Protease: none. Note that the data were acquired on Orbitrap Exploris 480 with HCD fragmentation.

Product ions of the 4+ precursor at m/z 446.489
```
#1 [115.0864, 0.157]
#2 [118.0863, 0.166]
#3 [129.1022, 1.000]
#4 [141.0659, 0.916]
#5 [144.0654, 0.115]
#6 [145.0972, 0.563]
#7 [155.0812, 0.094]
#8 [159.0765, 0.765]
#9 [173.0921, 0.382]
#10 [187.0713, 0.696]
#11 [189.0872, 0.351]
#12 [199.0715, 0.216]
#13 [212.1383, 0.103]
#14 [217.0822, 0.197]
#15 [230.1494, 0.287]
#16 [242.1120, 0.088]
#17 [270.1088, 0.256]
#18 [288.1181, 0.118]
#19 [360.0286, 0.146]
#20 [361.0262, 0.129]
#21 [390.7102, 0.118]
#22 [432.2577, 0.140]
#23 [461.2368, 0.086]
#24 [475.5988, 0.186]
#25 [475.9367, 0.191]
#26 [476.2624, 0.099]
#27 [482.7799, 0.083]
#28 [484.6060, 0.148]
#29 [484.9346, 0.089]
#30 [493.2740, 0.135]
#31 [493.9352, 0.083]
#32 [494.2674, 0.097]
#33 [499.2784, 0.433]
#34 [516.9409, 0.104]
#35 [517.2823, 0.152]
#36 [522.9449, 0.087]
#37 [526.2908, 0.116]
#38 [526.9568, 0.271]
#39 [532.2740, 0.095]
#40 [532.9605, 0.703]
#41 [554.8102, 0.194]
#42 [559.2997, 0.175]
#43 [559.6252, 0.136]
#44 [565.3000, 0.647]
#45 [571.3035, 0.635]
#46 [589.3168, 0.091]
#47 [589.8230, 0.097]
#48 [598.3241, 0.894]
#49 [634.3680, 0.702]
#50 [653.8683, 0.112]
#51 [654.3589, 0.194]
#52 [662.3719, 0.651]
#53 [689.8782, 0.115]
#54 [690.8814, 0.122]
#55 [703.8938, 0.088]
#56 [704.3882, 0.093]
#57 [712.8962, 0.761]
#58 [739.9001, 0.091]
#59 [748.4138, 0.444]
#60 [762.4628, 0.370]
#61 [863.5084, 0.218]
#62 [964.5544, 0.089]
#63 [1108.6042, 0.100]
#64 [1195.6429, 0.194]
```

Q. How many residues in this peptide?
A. 17 amino acid residues.

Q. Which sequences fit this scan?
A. ADTATKSGSTTKNRFVV
Confidence in the match: near certain

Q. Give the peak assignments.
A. 118.0863 y1, 145.0972 internal-TA-CO, 155.0812 internal-TA-H2O, 159.0765 a2, 173.0921 internal-TA, 187.0713 b2, 189.0872 internal-ST, 199.0715 internal-DT-H2O, 212.1383 internal-TK-H2O, 217.0822 internal-DT, 230.1494 internal-TK, 270.1088 b3-H2O, 288.1181 b3, 432.2577 y7²⁺, 475.5988 y13³⁺, 475.9367 y13³⁺ iso1, 482.7799 y8²⁺, 499.2784 y14³⁺, 532.9605 y15³⁺, 554.8102 y10²⁺, 571.3035 y16³⁺, 589.3168 y11-H2O²⁺, 589.8230 y11-H2O²⁺ iso1, 598.3241 y11²⁺, 634.3680 y5, 662.3719 y12²⁺, 703.8938 y13-H2O²⁺, 704.3882 y13-NH3²⁺, 712.8962 y13²⁺, 739.9001 y14-NH3²⁺, 748.4138 y14²⁺, 762.4628 y6, 863.5084 y7, 964.5544 y8, 1108.6042 y10, 1195.6429 y11

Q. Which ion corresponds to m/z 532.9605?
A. The signal at m/z 532.9605 is annotated y15³⁺: the last 15 residues (TATKSGSTTKNRFVV), charge 3+.

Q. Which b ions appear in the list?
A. b2 and b3.

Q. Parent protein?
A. Eukaryotic translation initiation factor 4E (EIF4E, P06730, Homo sapiens), residues 201 to 217.

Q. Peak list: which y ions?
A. y1, y5, y6, y7, y8, y10, y11, y12, y13, y14, y15 and y16.